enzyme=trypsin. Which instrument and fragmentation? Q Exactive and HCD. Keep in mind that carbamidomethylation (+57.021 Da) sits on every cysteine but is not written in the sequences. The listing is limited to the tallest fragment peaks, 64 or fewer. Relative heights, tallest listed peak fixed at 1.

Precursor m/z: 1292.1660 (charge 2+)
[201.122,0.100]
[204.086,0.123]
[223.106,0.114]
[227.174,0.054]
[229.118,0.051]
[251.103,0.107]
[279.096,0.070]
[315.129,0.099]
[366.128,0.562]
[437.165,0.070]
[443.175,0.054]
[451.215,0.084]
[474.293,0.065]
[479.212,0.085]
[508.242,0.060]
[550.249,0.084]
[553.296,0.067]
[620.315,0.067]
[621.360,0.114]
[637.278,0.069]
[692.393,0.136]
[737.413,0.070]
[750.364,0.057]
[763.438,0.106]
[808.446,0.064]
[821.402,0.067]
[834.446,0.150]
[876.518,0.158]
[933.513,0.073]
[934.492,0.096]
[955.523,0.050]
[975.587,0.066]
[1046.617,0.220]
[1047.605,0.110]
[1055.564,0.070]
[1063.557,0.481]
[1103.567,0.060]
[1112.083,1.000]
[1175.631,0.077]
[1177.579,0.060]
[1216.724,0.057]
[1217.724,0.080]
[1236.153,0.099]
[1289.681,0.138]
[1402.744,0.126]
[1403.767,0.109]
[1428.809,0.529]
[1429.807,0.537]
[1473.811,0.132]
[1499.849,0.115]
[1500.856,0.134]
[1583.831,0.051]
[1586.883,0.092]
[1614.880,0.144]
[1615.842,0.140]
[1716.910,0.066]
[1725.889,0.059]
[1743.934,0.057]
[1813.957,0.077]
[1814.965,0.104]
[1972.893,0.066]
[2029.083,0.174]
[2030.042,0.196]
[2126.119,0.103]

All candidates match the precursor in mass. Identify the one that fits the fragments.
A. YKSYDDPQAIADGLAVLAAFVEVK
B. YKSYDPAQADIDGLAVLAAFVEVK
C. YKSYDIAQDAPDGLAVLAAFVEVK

Option C: YKSYDIAQDAPDGLAVLAAFVEVK. Per candidate, the matched b and y ions number 8 for A, 8 for B and 12 for C.

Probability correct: 99%
Fragment matches:
315.129 → int AQD
366.128 → int SYD
474.293 → y(4)
479.212 → int SYDI
553.296 → int PDGLAV
621.360 → y(5)
692.393 → y(6)
763.438 → y(7)
876.518 → y(8)
955.523 → y(19)-NH3^2
975.587 → y(9)
1046.617 → y(10)
1216.724 → y(12)
1217.724 → y(12) iso1
1428.809 → y(14)
1429.807 → y(14) iso1
1499.849 → y(15)
1500.856 → y(15) iso1
1614.880 → y(16)
1725.889 → y(17)-NH3
1813.957 → y(18)
1814.965 → y(18) iso1